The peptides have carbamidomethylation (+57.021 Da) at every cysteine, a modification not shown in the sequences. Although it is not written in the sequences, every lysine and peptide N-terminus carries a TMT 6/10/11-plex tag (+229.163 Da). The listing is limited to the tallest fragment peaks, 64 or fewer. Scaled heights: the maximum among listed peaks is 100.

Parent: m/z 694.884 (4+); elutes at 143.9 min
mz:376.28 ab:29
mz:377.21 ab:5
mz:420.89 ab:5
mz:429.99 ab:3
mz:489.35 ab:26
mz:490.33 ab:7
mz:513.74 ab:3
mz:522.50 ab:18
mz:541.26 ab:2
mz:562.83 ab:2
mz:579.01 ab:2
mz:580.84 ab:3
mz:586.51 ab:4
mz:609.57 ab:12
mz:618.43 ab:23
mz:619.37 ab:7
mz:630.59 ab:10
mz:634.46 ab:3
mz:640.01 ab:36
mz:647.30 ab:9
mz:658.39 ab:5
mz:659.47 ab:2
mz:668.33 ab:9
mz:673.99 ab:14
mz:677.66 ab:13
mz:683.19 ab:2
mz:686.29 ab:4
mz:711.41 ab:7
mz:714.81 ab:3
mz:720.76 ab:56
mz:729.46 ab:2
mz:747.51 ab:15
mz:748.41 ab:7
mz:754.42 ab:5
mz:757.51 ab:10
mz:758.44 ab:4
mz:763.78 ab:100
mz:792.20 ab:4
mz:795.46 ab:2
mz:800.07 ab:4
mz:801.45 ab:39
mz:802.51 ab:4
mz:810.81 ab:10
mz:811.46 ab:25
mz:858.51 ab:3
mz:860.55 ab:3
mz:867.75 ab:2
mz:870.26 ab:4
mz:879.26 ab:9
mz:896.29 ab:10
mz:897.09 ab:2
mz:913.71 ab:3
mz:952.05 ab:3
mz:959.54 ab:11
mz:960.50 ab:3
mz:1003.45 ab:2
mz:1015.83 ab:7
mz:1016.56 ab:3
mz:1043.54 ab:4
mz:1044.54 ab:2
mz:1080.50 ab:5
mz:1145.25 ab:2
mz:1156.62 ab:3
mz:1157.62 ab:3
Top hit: ILSDVTQGLPHAHSACLEELK
Estimated probability: 99%
Modified residues: only the fixed ones
Molecular formula: C116[13C]8H204N30[15N]2O37S
Calculated monoisotopic mass: 2775.4995 Da
Bonds covered: 13 of 20
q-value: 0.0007
From protein: Vezatin (VEZT, Q9HBM0)
Location: 373-393
Species: Homo sapiens
Order not shown by the fragments: I1-D4, P10-H13, S14-A15
Fragment assignments:
* 376.28 = y1
* 377.21 = y1 M+1
* 489.35 = y2
* 490.33 = y2 M+1
* 522.50 = b8 2+
* 618.43 = y3
* 619.37 = y3 M+1
* 640.01 = b16 3+
* 658.39 = b4
* 659.47 = b4 M+1
* 677.66 = b17 3+
* 720.76 = b18 3+
* 747.51 = y4
* 748.41 = y4 M+1
* 757.51 = b5
* 758.44 = b5 M+1
* 763.78 = b19 3+
* 800.07 = b13 2+
* 801.45 = b20 3+
* 810.81 = y12 2+
* 858.51 = b6
* 860.55 = y5
* 879.26 = b15 2+
* 896.29 = y14 2+
* 1043.54 = b8
* 1044.54 = b8 M+1
* 1156.62 = b9

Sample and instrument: The sample derives from Homo sapiens. Recorded for this sample: run type: fraction series; strain: Jurkat; material: cells; health: T-cell acute lymphoblastic leukemia cell line; time: 4 hours; tmt channels: vehicle (DMSO) x3, ALV1 1 µM, ALV2 1 µM; fraction: 5. The peptides result from digestion with trypsin. The mass spectrometer used was Orbitrap Fusion Lumos, with CID as the fragmentation method. Fragments were measured at unit resolution, so match them within 0.5 m/z.